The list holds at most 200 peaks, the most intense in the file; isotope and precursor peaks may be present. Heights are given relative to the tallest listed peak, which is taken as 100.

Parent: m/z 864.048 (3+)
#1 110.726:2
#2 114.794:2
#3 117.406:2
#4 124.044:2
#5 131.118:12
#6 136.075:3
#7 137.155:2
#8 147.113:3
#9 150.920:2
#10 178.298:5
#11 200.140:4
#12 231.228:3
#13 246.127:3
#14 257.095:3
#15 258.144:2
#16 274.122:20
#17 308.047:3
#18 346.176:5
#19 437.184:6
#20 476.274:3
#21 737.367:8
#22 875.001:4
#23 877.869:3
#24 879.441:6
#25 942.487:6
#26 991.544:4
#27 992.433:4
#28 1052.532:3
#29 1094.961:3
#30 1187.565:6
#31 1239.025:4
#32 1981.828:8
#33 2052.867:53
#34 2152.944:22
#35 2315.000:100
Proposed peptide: LC[+57.0215]YVALDFEQEM[+15.9949]ATAASSSSLEK with an aluminium ion in place of three protons (+23.958 Da) (unlocalised) (0.40)
What each peak is: 136.075 immonium Y | 147.113 y1 | 246.127 a2 | 258.144 y2-H2O | 274.122 b2 | 437.184 b3 | 476.274 y4 | 737.367 y7 | 879.441 y9 | 992.433 y18++ | 1239.025 y22++

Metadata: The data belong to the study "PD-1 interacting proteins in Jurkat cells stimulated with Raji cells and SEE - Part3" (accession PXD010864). The origin of the sample is Homo sapiens. Conditions of this sample: strain: Jurkat T cells with Raji B cells; material: cell lysate; extract: Strep-Tactin affinity purification of PD-1 complexes. The proteins underwent trypsin digestion. Acquisition instrument: Orbitrap Fusion Lumos. Where isotope peaks gave a fragment's charge, it was converted to its singly charged m/z.